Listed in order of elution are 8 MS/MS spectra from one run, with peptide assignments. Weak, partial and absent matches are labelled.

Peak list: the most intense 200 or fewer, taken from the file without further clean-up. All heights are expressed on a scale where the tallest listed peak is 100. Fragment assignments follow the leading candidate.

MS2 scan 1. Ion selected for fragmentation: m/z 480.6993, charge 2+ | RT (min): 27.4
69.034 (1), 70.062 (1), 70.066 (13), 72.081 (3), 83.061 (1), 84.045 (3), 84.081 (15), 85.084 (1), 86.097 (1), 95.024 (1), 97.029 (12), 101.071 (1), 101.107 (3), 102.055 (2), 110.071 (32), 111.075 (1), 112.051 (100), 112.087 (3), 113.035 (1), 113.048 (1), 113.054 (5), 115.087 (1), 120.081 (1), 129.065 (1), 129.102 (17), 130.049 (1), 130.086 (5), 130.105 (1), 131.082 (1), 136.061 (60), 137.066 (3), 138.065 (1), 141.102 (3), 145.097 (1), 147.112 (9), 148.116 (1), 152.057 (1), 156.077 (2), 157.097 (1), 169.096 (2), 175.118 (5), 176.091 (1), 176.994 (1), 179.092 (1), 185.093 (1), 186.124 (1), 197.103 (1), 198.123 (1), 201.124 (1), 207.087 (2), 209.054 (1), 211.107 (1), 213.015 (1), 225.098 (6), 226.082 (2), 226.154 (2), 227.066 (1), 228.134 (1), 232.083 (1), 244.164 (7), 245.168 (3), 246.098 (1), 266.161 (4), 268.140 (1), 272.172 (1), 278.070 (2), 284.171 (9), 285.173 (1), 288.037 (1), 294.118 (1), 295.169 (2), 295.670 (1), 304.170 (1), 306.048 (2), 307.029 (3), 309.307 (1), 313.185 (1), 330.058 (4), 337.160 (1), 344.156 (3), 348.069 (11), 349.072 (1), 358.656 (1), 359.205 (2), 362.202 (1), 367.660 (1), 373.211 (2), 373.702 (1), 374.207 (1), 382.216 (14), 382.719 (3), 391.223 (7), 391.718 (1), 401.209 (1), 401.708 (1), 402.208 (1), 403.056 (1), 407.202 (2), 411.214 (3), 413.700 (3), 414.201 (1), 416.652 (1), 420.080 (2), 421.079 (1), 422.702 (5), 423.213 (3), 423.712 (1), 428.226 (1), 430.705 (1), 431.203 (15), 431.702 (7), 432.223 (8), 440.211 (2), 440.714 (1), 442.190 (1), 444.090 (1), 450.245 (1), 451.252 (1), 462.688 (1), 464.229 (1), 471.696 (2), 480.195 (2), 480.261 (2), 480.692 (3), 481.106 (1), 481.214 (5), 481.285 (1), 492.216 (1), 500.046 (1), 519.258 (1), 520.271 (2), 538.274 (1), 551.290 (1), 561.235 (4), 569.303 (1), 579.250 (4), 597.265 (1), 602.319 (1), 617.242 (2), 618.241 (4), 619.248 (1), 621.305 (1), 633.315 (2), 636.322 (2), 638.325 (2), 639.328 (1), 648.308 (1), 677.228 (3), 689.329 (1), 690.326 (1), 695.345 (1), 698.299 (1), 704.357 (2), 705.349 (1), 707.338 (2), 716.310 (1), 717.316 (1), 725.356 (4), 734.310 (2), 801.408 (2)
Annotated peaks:
- imm. K-NH3, 84.081
- imm. K-NH3 isotope, 85.084
- imm. L/I, 86.097
- imm. K, 101.107
- imm. H, 110.071
- imm. H isotope, 111.075
- y1-H2O, 129.102
- y1-NH3, 130.086
- y1-H2O isotope, 130.105
- y1, 147.112
- y1 isotope, 148.116
- a2, 197.103
- b2-H2O, 207.087
- b2, 225.098
- y2-H2O, 266.161
- y2, 284.171
- y2 isotope, 285.173
- b3-H3PO4, 294.118
- b7-H3PO4++, 358.656
- b4-H3PO4, 407.202
- b5-H3PO4, 464.229
- p-H2O++, 471.696
- y5-H2O, 551.290
- y5, 569.303
- b6-H3PO4, 579.250
- y6-H3PO4, 638.325
- y6-H3PO4 isotope, 639.328
- b6, 677.228
- b7-H3PO4, 716.310
- b7-H3PO4 isotope, 717.316
- y7-H3PO4, 725.356
Shortlist:
#1 HSS(ph)LGDHK: highly likely, 90%
#2 HS(ph)SLGDHK: less likely, 5%
The doubt is over which residue is modified.
Modifications: phosphorylation on S3
Residues whose order the peaks leave open: H1-S2, L4-D6

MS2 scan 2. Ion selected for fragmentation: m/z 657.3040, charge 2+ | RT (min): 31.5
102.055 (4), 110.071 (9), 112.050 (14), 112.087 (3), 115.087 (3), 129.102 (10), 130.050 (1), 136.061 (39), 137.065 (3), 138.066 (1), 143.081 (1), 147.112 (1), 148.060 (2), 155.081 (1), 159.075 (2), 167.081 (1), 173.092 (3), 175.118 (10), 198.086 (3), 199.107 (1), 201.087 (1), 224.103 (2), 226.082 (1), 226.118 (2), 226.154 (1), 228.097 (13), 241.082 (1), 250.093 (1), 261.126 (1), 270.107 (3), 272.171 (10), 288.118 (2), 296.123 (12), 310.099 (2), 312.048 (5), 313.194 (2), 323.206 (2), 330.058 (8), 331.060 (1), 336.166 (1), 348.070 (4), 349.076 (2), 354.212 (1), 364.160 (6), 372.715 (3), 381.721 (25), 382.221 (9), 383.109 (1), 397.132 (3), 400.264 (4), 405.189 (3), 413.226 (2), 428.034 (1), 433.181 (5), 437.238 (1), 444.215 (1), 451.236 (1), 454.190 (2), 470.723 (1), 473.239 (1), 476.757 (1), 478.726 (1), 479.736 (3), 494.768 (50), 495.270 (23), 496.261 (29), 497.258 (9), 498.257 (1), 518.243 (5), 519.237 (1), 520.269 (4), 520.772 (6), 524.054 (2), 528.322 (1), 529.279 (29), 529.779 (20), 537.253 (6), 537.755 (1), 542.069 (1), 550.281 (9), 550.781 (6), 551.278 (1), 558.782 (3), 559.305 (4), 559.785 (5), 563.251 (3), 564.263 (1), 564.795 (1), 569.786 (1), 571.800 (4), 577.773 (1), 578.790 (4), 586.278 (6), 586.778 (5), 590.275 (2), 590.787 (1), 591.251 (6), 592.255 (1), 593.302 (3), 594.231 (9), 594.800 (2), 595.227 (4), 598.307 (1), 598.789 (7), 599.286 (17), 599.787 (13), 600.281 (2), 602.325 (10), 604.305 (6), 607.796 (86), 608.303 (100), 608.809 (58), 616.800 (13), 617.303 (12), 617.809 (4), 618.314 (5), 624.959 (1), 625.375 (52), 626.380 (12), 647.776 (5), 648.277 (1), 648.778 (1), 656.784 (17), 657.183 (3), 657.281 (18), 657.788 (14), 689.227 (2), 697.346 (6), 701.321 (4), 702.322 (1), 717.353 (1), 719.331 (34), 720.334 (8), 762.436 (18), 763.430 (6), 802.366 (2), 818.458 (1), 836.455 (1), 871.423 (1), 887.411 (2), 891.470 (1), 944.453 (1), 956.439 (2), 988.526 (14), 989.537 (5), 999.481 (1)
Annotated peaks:
- imm. E, 102.055
- imm. H, 110.071
- imm. R-NH3, 112.087
- b2, 159.075
- y1, 175.118
- b3-H3PO4, 228.097
- y2, 272.171
- y5++, 313.194
- int PQK, 354.212
- int PEH, 364.160
- y6++, 381.721
- y6++ isotope, 382.221
- y3, 400.264
- y7-H2O++, 437.238
- b5-H3PO4, 454.190
- y8++, 494.768
- y8++ isotope, 495.270
- y4, 528.322
- y9-H3PO4++, 529.279
- y9-H3PO4++ isotope, 529.779
- y10-H3PO4++, 564.795
- b6-H3PO4, 591.251
- b6-H3PO4 isotope, 592.255
- y5, 625.375
- y5 isotope, 626.380
- b6, 689.227
- y6, 762.436
- y7, 891.470
- b9-H3PO4, 944.453
- y8, 988.526
- y8 isotope, 989.537
Shortlist:
#1 SAS(ph)PEHPQKPR: almost certain, 99%
Modifications: phosphorylation on S3
Residues whose order the peaks leave open: S1-A2

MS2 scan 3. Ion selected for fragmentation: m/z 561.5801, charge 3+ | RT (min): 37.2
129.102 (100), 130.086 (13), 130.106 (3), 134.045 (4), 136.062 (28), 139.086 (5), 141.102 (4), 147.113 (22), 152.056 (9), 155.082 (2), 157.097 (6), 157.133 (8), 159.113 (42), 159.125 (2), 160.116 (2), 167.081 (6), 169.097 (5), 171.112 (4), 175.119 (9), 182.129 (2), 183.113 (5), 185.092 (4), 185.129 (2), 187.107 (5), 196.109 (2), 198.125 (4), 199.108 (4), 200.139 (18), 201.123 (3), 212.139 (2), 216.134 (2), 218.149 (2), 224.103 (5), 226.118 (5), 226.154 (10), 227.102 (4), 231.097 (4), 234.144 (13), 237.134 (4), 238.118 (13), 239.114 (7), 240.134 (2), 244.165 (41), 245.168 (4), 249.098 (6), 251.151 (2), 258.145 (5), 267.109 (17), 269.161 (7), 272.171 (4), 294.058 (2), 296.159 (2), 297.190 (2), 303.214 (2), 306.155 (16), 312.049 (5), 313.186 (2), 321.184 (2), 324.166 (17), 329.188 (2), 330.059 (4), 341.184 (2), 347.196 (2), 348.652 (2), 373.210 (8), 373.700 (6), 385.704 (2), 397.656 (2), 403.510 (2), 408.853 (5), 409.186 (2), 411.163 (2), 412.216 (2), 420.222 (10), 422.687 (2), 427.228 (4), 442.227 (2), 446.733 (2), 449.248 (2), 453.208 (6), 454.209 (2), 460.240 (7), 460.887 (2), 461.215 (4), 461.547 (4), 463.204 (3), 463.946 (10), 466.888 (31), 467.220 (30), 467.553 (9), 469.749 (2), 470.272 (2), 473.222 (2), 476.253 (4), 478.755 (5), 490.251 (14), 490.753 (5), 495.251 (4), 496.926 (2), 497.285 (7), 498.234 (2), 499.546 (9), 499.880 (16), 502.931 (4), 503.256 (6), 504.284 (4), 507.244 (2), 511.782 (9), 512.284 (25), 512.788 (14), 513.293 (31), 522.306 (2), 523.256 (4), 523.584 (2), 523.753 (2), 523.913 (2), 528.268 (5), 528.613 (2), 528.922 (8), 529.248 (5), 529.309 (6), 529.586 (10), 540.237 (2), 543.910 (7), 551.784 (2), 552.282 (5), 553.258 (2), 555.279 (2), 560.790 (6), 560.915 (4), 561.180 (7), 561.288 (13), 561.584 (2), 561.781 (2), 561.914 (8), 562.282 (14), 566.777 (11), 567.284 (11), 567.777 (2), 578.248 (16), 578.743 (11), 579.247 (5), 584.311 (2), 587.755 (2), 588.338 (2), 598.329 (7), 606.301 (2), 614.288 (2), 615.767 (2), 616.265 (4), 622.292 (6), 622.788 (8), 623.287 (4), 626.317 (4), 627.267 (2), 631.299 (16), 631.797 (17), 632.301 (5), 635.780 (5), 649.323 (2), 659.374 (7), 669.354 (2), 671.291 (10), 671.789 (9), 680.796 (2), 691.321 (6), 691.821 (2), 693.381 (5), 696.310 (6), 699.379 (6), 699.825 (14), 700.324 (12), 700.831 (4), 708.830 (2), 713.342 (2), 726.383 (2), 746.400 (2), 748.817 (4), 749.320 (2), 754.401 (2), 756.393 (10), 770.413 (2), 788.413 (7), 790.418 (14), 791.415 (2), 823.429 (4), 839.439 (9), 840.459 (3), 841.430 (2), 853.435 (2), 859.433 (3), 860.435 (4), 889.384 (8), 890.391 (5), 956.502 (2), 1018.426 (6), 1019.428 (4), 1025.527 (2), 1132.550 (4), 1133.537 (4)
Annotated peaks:
- y1-H2O, 129.102
- y1-NH3, 130.086
- y1-H2O isotope, 130.106
- y1, 147.113
- y3-H3PO4++, 157.097
- a2, 159.113
- a2 isotope, 160.116
- b2-H2O, 169.097
- b2, 187.107
- y2-H2O, 226.154
- y2, 244.165
- y2 isotope, 245.168
- b3-H2O, 306.155
- y3-H3PO4, 313.186
- b3, 324.166
- y6-H3PO4++, 373.700
- y3, 411.163
- y6++, 422.687
- b4, 453.208
- b4 isotope, 454.209
- y4-H3PO4, 476.253
- y12+++, 499.546
- y9-H3PO4++, 523.256
- y9-H3PO4++ isotope, 523.753
- p-H3PO4+++, 528.922
- b5, 540.237
- p+++, 561.584
- y10-H3PO4++, 566.777
- y10++, 615.767
- y11-H3PO4++, 631.299
- y11-H3PO4++ isotope, 631.797
- y11-H3PO4++ 2nd isotope, 632.301
- y12-H3PO4++, 699.825
- y12-H3PO4++ isotope, 700.324
- y12-H3PO4++ 2nd isotope, 700.831
- y6-H3PO4, 746.400
- y12++, 748.817
- y12++ isotope, 749.320
- y7-H3PO4, 860.435
- y10-H3PO4, 1132.550
Shortlist:
#1 SVHESGQNNRYS(ph)PK: almost certain, 99%
Modifications: phosphorylation on S12
Residues whose order the peaks leave open: S1-V2, G6-N8, N9-Y11

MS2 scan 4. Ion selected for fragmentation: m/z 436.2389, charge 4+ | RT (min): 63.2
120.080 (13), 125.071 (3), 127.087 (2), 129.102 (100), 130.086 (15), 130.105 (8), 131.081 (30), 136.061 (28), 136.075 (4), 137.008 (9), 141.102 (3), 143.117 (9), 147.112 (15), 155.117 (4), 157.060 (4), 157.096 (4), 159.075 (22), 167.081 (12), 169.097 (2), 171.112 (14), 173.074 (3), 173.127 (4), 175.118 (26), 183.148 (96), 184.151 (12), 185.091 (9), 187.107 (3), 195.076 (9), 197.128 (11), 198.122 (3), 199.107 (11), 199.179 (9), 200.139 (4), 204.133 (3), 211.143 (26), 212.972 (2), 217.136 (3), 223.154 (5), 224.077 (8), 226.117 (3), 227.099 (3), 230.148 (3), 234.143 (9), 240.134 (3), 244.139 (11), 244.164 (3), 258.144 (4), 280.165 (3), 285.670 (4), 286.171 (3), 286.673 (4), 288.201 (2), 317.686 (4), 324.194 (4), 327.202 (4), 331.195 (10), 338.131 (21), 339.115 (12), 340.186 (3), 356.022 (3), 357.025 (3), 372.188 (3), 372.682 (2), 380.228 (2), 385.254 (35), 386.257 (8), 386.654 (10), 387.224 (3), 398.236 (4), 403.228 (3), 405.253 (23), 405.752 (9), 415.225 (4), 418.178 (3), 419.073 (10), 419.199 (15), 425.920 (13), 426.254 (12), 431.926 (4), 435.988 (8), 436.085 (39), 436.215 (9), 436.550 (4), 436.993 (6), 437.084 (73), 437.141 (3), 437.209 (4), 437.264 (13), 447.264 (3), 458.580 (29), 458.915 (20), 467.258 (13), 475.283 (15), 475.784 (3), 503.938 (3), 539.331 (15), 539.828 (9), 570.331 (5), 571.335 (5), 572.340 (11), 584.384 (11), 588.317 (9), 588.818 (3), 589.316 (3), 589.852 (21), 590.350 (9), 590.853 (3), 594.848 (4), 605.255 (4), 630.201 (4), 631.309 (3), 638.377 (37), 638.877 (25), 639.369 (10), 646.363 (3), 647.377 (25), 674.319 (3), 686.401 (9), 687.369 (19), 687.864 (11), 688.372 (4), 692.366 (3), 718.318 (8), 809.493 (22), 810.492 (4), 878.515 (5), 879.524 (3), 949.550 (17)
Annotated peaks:
- a2, 131.081
- b2, 159.075
- y1, 175.118
- y2, 288.201
- int PTK, 327.202
- y3, 385.254
- y3 isotope, 386.257
- int PTKA, 398.236
- y7++, 405.253
- y7++ isotope, 405.752
- y12+++, 458.580
- y12+++ isotope, 458.915
- y9-H3PO4++, 475.283
- y9-H3PO4++ isotope, 475.784
- y10-H3PO4++, 539.331
- y5, 584.384
- y10++, 588.317
- y10++ isotope, 588.818
- y10++ 2nd isotope, 589.316
- y11-H3PO4++, 589.852
- y11-H3PO4++ isotope, 590.350
- y11-H3PO4++ 2nd isotope, 590.853
- y12-H3PO4++, 638.377
- y12-H3PO4++ isotope, 638.877
- y12++, 687.369
- y7, 809.493
- y7 isotope, 810.492
- y8-H3PO4, 878.515
- y8-H3PO4 isotope, 879.524
- y9-H3PO4, 949.550
Shortlist:
#1 ASPLPTKAS(ph)PQAKPLR: almost certain, 99%
Modifications: phosphorylation on S9
Residues whose order the peaks leave open: A1-S2, P3-L4, P5-T6, K7-S9, P10-Q11, A12-K13

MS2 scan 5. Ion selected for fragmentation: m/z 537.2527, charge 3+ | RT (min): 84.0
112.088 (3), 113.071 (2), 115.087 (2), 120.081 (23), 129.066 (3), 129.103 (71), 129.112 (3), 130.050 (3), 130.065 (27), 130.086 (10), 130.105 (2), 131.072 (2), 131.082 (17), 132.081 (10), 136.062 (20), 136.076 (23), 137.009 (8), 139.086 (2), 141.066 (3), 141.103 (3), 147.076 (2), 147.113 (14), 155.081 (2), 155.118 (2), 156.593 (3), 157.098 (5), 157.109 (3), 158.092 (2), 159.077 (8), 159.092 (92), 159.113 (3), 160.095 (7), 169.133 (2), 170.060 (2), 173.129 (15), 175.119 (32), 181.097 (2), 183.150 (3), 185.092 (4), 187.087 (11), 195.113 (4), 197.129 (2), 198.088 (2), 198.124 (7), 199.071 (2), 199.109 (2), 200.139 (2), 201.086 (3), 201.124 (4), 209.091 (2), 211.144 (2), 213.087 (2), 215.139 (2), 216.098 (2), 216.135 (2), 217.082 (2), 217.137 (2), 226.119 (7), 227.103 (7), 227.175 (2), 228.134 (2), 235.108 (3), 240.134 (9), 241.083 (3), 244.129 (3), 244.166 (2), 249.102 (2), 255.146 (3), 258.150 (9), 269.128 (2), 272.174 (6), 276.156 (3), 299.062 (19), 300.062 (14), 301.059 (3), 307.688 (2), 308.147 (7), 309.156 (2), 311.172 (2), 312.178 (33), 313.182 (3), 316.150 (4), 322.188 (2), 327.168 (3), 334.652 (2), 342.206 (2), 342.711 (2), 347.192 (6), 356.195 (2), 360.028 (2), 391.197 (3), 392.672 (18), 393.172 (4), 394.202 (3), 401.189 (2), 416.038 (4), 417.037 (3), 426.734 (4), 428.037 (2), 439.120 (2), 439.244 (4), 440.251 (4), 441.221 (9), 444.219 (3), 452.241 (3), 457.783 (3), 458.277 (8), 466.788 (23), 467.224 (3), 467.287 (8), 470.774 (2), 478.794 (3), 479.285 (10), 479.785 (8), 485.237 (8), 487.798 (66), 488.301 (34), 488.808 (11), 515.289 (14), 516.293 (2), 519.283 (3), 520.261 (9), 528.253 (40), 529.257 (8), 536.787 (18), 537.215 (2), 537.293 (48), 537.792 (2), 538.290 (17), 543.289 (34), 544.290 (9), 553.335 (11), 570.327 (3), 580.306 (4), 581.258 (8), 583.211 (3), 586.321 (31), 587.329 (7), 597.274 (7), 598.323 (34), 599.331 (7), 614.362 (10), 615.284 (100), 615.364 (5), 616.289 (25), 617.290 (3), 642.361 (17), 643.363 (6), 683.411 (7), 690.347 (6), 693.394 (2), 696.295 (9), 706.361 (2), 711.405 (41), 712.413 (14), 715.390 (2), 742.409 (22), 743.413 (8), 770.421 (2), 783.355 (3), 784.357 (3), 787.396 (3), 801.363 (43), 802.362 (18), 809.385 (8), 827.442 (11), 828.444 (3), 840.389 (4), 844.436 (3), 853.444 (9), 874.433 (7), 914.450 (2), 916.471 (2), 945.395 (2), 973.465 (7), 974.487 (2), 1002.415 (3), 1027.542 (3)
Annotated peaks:
- imm. R-NH3, 112.088
- imm. R, 129.112
- a2, 131.082
- b2-H2O, 141.066
- y2++, 156.593
- y1-H2O, 157.109
- y1-NH3, 158.092
- b2, 159.077
- imm. W, 159.092
- imm. W isotope, 160.095
- y1, 175.119
- int SE-H2O, 199.071
- int SE, 217.082
- int LL, 227.175
- y5++, 308.147
- y2, 312.178
- y2 isotope, 313.182
- b4-H3PO4, 356.195
- y6-NH3++, 392.672
- y6-NH3++ isotope, 393.172
- y6++, 401.189
- y3, 441.221
- b5-H3PO4, 485.237
- y4, 528.253
- y4 isotope, 529.257
- b5, 583.211
- y5-H2O, 597.274
- b6-H3PO4, 598.323
- b6-H3PO4 isotope, 599.331
- y5, 615.284
- y5 isotope, 616.289
- y5 2nd isotope, 617.290
- b6, 696.295
- b7-H3PO4, 711.405
- b7-H3PO4 isotope, 712.413
- y6-H2O, 783.355
- y6-H2O isotope, 784.357
- y6, 801.363
- y6 isotope, 802.362
- b7, 809.385
- y7, 914.450
- y8, 1027.542
Shortlist:
#1 TGS(ph)KELLWSSEHR: more likely than not, 80%
#2 T(ph)GSKELLWSSEHR: less likely, 15%
The doubt is over which residue is modified.

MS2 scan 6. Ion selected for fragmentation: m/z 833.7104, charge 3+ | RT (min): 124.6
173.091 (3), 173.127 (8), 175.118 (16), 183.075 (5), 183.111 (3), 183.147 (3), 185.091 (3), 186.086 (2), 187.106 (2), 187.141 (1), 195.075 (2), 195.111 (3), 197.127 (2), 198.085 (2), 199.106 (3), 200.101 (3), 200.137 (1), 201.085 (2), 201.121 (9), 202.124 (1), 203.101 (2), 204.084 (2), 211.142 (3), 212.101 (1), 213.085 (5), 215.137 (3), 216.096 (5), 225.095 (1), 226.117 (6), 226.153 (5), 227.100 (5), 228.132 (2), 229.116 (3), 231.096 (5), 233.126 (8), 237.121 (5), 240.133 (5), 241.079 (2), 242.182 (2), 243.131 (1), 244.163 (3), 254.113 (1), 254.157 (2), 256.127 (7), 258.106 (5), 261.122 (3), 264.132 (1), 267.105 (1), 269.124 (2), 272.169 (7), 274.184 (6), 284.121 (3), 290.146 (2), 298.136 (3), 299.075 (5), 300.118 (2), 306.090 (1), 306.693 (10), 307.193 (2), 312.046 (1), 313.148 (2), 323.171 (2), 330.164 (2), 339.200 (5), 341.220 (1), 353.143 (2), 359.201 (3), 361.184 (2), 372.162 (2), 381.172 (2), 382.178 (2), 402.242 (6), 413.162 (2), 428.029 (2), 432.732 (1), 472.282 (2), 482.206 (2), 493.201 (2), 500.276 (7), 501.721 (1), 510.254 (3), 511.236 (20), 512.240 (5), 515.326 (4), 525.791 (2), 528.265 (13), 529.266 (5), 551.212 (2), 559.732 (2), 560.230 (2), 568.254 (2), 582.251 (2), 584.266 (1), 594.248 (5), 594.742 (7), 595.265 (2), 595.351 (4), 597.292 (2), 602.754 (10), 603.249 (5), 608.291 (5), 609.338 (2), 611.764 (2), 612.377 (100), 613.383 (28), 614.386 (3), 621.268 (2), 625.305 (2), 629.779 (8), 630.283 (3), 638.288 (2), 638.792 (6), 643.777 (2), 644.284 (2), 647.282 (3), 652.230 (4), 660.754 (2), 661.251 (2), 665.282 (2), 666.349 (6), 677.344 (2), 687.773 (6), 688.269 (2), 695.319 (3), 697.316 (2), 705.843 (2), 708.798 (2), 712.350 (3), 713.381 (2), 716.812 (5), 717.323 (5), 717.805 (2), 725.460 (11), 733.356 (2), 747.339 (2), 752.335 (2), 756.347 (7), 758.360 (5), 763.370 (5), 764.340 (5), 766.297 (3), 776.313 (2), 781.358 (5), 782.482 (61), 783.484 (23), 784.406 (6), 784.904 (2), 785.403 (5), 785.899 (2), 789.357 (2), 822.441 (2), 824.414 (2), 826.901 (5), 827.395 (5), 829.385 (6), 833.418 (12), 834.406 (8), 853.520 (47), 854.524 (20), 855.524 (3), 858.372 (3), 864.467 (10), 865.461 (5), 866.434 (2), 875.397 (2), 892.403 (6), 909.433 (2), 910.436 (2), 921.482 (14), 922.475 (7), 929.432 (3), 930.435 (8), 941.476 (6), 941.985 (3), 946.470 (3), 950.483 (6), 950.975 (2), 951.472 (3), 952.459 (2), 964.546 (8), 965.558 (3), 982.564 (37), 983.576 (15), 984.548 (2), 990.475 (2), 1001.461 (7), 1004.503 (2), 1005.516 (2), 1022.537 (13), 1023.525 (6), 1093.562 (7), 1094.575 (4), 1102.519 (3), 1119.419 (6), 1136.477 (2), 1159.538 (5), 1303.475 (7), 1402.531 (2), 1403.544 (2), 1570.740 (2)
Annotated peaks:
- int EA-CO, 173.091
- y1, 175.118
- int EA-H2O, 183.075
- int LP-CO, 183.147
- int PS, 185.091
- b2, 186.086
- int QV-CO, 200.137
- int EA, 201.085
- int VE-CO, 201.121
- int VE-CO isotope, 202.124
- int LP, 211.142
- int QV, 228.132
- int VE, 229.116
- int RP, 254.157
- int QE, 258.106
- y2, 274.184
- y5++, 306.693
- y5++ isotope, 307.193
- int PLQ, 339.200
- b3, 372.162
- y3, 402.242
- b4-H2O, 510.254
- b4-NH3, 511.236
- b4-NH3 isotope, 512.240
- y4, 515.326
- b4, 528.265
- b4 isotope, 529.266
- y5-NH3, 595.351
- b5-NH3, 608.291
- y5, 612.377
- y5 isotope, 613.383
- y5 2nd isotope, 614.386
- b11-H3PO4++, 660.754
- b11-H3PO4++ isotope, 661.251
- b6-NH3, 695.319
- b6, 712.350
- y6, 725.460
- y7, 782.482
- y7 isotope, 783.484
- y8, 853.520
- y8 isotope, 854.524
- y8 2nd isotope, 855.524
- b8-H3PO4, 909.433
- b8-H3PO4 isotope, 910.436
- y9-H2O, 964.546
- y9-H2O isotope, 965.558
- y9, 982.564
- y9 isotope, 983.576
- b9-NH3, 1119.419
Shortlist:
#1 QGWRPSS(ph)QEDS(ph)VEAGLPLQVR: highly likely, 95%
Modifications: phosphorylation on S7 and phosphorylation on S11
Residues whose order the peaks leave open: Q1-G2, P5-S6, S7-V12

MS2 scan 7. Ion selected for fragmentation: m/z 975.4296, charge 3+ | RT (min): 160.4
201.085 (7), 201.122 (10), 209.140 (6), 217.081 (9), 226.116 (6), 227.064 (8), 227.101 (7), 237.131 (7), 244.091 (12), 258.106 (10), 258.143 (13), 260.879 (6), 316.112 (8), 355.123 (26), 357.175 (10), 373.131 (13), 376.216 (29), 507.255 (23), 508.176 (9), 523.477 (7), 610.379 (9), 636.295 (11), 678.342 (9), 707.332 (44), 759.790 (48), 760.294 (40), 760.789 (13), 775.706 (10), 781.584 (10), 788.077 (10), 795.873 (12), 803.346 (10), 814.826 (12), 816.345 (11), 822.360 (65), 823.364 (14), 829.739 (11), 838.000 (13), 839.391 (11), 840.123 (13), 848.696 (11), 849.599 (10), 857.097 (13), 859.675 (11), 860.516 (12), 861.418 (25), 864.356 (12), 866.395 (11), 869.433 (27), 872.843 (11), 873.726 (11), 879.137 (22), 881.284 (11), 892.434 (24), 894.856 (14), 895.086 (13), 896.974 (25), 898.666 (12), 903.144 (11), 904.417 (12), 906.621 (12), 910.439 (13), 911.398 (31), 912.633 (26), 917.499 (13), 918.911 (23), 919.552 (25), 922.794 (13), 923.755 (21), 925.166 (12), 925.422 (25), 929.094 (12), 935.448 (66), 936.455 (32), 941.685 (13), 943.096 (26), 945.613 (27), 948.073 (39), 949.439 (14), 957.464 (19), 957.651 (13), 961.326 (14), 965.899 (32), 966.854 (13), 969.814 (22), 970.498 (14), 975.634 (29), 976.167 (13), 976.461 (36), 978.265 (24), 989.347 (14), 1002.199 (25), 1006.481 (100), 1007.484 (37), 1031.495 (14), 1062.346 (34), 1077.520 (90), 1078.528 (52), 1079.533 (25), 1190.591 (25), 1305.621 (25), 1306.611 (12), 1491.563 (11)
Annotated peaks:
- b2, 217.081
- y2-NH3, 258.143
- int DAE, 316.112
- int EQD-H2O, 355.123
- int QDL, 357.175
- int EQD, 373.131
- y3, 376.216
- y4, 507.255
- y5, 636.295
- y6, 707.332
- y7, 822.360
- y7 isotope, 823.364
- y8, 935.448
- y8 isotope, 936.455
- y9, 1006.481
- y9 isotope, 1007.484
- y10, 1077.520
- y10 isotope, 1078.528
- y10 2nd isotope, 1079.533
- y11, 1190.591
- y12, 1305.621
- b14, 1491.563
Shortlist:
#1 SEPSS(ph)PDHGSSTIEQDLAALDAEMTQK: about even, 45%
#2 SEPS(ph)SPDHGSSTIEQDLAALDAEMTQK: less likely, 15%
#3 SEPSSPDHGSS(ph)TIEQDLAALDAEMTQK: less likely, 10%
#4 SEPSSPDHGS(ph)STIEQDLAALDAEMTQK: less likely, 10%
#5 other: less likely, 20%
The doubt is over which residue is modified.

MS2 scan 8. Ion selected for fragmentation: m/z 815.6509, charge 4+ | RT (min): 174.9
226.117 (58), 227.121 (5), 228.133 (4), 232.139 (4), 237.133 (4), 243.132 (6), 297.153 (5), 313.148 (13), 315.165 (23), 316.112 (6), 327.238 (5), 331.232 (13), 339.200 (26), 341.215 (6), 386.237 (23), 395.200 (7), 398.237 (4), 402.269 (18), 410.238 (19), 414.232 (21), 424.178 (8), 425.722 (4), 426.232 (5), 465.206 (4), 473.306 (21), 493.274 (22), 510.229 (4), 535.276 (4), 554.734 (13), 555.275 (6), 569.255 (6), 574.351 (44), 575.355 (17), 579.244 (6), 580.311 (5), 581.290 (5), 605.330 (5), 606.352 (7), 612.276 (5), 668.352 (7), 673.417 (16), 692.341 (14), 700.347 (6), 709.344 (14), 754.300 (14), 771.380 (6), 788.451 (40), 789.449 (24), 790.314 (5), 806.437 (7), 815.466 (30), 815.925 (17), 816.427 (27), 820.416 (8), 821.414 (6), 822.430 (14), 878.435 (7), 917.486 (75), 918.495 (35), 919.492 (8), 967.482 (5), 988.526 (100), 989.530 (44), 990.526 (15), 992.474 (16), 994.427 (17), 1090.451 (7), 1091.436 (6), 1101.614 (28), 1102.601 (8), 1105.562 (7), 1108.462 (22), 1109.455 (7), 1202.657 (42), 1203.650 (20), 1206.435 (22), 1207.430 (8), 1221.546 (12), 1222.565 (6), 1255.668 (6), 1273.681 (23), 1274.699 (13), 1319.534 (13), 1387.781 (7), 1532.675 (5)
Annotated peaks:
- int PQ, 226.117
- int PQ isotope, 227.121
- int IN, 228.133
- int LE, 243.132
- b3-H2O, 297.153
- int SPQ, 313.148
- b3, 315.165
- int AED, 316.112
- y3, 331.232
- int PQL, 339.200
- int INL, 341.215
- a4, 386.237
- y4, 402.269
- int PQLA, 410.238
- b4, 414.232
- int SPQL, 426.232
- y5, 473.306
- y6, 574.351
- y6 isotope, 575.355
- y7, 673.417
- y8, 788.451
- y8 isotope, 789.449
- y16++, 806.437
- y9, 917.486
- y9 isotope, 918.495
- y9 2nd isotope, 919.492
- y10, 988.526
- y10 isotope, 989.530
- y10 2nd isotope, 990.526
- b10-H3PO4, 994.427
- y11, 1101.614
- b11-H3PO4, 1108.462
- y12, 1202.657
- b11, 1206.435
- b11 isotope, 1207.430
- b12-H3PO4, 1221.546
- y13-H2O, 1255.668
- y13, 1273.681
- b12, 1319.534
Shortlist:
#1 LSNVSSS(ph)GS(ph)INLLESPQLATLAEDVTAALAK: less likely, 25%
#2 LSNVSS(ph)SGS(ph)INLLESPQLATLAEDVTAALAK: less likely, 25%
#3 LSNVSS(ph)S(ph)GSINLLESPQLATLAEDVTAALAK: less likely, 20%
#4 LSNVS(ph)SSGS(ph)INLLESPQLATLAEDVTAALAK: less likely, 10%
#5 other: less likely, 20%
The doubt is over which residue is modified.

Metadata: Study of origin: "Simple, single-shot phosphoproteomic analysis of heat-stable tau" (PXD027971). The study covers Macaca mulatta and Rattus norvegicus. Experimental condition: material: dorsolateral prefrontal cortex; time: 25.3 years of age; age group: aged; extract: heat-stable fraction, TiO2 phosphopeptide enrichment. Cleaved with trypsin. Data acquired on Q Exactive.